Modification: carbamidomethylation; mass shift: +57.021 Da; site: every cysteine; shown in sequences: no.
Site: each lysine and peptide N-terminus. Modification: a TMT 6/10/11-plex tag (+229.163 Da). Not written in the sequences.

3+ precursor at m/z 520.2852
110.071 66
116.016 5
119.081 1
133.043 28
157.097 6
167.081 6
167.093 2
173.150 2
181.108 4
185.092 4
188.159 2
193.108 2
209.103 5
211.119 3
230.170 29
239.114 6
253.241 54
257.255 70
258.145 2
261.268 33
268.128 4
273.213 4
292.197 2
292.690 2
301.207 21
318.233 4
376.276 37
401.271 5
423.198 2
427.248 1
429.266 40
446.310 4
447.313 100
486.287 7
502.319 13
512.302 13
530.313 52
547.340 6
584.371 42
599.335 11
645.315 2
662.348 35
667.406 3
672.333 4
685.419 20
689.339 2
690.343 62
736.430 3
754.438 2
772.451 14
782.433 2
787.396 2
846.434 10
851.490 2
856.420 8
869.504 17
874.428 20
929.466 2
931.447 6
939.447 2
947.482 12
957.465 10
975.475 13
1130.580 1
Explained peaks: y(1) +K 376.276, y(2) +A 447.313, y(3) +H 584.371, y(3)^2+ 292.690, y(4) +T 685.419, y(5) +S 772.451, y(6) +P 869.504, y(8) +TC 1130.580, b(1) +A 301.207, b(2) +Q 429.266, b(3) +T 530.313, b(4) +C 690.343, b(5) +P 787.396, b(6) +S 874.428, b(7) +T 975.475, y(4)-18 667.406, y(5)-18 754.438, y(6)-18 851.490, b(3)-18 512.302, b(4)-18 672.333, b(6)-18 856.420, b(7)-18 957.465, a(1) 273.213, a(2) 401.271, a(3) 502.319, a(4) 662.348, a(6) 846.434, a(7) 947.482, int. PS-28 157.097, int. PS-18 167.081, int. HA-28 181.108, int. PS 185.092, int. HA 209.103, int. TH-28 211.119, int. TH 239.114, int. PSTH 423.198, imm. H 110.071, imm. C(cam) 133.043, intact tag 230.170
Assignment: AQTCPSTHAK
Estimated probability: 0.99
Modifications: only the fixed ones
Calculated mass: 1557.8339 Da
Mass error: -0.1 ppm
Explained intensity: 76%
Bond coverage: 9 of 9
Measured neutral mass: 1557.834 Da

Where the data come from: Source species: Mytilus galloprovincialis. Sample conditions: run type: fraction series; material: gills; mixed conditions: control, solvent control (acetone) and TDCPP 10 µg/L at 7 and 28 days; extract: high pH reversed-phase peptide fraction; fraction: fraction 7. Proteolysis: trypsin. Instrument = LTQ Orbitrap Elite.